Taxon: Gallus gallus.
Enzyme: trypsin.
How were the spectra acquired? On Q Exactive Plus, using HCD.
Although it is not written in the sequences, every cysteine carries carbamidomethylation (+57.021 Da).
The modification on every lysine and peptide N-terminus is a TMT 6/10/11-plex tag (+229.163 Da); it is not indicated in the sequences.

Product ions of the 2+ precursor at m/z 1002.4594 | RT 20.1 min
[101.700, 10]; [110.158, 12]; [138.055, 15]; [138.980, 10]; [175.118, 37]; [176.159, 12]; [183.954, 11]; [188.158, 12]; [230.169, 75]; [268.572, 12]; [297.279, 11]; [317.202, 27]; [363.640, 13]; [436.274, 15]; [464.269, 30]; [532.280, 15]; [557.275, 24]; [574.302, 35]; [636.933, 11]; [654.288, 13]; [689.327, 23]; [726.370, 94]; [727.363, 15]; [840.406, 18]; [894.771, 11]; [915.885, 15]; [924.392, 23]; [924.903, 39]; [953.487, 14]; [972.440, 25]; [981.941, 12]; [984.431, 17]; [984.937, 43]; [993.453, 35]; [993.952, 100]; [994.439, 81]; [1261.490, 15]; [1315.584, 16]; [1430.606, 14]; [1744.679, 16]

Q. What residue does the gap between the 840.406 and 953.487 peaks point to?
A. Spacing 113.081 -> leucine or isoleucine (L/I), residue mass 113.084.

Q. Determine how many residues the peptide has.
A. Number of residues: 14.

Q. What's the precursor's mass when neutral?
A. Subtract 1.00728 from the m/z and multiply the result by 2: 2002.904 Da.

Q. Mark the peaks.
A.
175.118: y_1
230.169: cleaved tag
317.202: b_1
436.274: a_2
464.269: b_2
557.275: y_4-17
574.302: y_4
689.327: y_5
726.370: b_4
840.406: b_5
953.487: b_6
993.453: p-18^2+
993.952: p-17^2+
1315.584: b_9
1430.606: b_10

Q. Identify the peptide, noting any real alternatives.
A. {"SFFDNISCDDNRER": "99%"}

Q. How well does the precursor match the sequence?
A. With a calculated m/z of 1002.4576, the error comes to +1.8 ppm.